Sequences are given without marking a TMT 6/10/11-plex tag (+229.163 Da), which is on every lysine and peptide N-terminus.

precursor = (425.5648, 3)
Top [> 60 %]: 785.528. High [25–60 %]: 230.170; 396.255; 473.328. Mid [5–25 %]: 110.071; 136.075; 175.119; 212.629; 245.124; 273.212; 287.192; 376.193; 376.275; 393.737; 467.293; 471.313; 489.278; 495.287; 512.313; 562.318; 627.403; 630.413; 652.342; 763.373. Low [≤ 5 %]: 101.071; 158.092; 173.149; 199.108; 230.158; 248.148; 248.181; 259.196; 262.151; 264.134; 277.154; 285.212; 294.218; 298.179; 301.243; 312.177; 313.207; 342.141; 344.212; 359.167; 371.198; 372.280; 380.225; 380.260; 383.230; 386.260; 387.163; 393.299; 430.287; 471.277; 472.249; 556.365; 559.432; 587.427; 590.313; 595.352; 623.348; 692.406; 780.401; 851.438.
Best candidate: GHAQYLNSR (prob. 99%)
Mods: only the fixed ones
Theoretical neutral mass: 1273.6730 Da
Share of listed intensity explained: 49%
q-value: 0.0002
Precursor neutral mass: 1273.673 Da
Annotated peaks: 175.12 -> y1, 262.15 -> y2, 376.19 -> y3, 489.28 -> y4, 652.34 -> y5, 780.40 -> y6, 851.44 -> y7, 287.19 -> b1, 212.63 -> b2++, 495.29 -> b3, 248.15 -> b3++, 623.35 -> b4, 312.18 -> b4++, 158.09 -> y1-NH3, 245.12 -> y2-NH3, 359.17 -> y3-NH3, 472.25 -> y4-NH3, 763.37 -> y6-NH3, 259.20 -> a1, 396.26 -> a2, 467.29 -> a3, 595.35 -> a4, 277.15 -> internal-YL, 101.07 -> imm Q, 110.07 -> imm H, 136.08 -> imm Y, 230.17 -> whole tag

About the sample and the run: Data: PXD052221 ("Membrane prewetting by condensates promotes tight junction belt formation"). organism=Canis lupus familiaris. APEX2 biotin-phenol labelling, SP3 digestion with trypsin, TMT10plex labelling, high-pH fractionation into 6 fractions, nanoLC on Orbitrap Fusion Lumos, data-dependent acquisition. Protease used: trypsin. Analysis was carried out on Orbitrap Fusion Lumos.